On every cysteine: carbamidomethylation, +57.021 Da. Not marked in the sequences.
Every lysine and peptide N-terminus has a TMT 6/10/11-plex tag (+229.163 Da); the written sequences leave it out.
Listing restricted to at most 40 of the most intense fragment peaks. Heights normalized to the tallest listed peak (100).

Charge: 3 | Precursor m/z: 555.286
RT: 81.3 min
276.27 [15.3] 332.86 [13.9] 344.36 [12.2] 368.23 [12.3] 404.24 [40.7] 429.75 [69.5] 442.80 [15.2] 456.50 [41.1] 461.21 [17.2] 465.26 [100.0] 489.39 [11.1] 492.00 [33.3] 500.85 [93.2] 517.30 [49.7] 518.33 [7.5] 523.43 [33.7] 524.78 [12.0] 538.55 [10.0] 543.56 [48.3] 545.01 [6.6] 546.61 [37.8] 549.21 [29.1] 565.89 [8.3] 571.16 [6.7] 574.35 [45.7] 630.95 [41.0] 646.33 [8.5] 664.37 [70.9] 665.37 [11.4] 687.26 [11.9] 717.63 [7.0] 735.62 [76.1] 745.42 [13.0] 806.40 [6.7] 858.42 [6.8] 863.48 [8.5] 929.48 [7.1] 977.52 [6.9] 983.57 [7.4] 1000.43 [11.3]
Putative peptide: ACPENGAAFLQTR 99%
Theoretical neutral mass: 1662.8351 Da | Intensity explained: 75% | Protein match: Uncharacterized protein (PAPYR_10154, A0ABQ8U6N1) | Protein positions: 331-343 | Species: Paratrimastix pyriformis | Neutral mass: 1662.836 Da | Order not fixed by the main ion series: A1-C2, P3-E4
Fragment assignments:
276.27 [15.3](y2+) 332.86 [13.9](y5++) 344.36 [12.2](b4++) 368.23 [12.3](y6++) 404.24 [40.7](y3+) 429.75 [69.5](b6++) 442.80 [15.2](?) 456.50 [41.1](b7-H2O++) 461.21 [17.2](b2+) 465.26 [100.0](b7++) 489.39 [11.1](y9++) 492.00 [33.3](b8-H2O++) 500.85 [93.2](b8++) 517.30 [49.7](y4+) 518.33 [7.5](y4+ iso1) 523.43 [33.7](?) 524.78 [12.0](?) 538.55 [10.0](?) 543.56 [48.3](?) 545.01 [6.6](y10-H2O++) 546.61 [37.8](?) 549.21 [29.1](precursor-H2O+++) 565.89 [8.3](?) 571.16 [6.7](?) 574.35 [45.7](b9++) 630.95 [41.0](b10++) 646.33 [8.5](y5-H2O+) 664.37 [70.9](y5+) 665.37 [11.4](y5+ iso1) 687.26 [11.9](b4+) 717.63 [7.0](?) 735.62 [76.1](?) 745.42 [13.0](b12++) 806.40 [6.7](y7+) 858.42 [6.8](b6+) 863.48 [8.5](y8+) 929.48 [7.1](b7+) 977.52 [6.9](y9+) 983.57 [7.4](?) 1000.43 [11.3](b8+)

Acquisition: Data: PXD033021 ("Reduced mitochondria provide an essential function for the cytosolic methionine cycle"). The sample comes from Paratrimastix pyriformis. Recorded for this sample: material: cells; tmt channels: differential centrifugation subcellular fractions (LOPIT). Digestion was done with trypsin. The instrument in this experiment was Orbitrap Fusion; ions were fragmented by CID. MS2 resolution: low (0.5 m/z tolerance).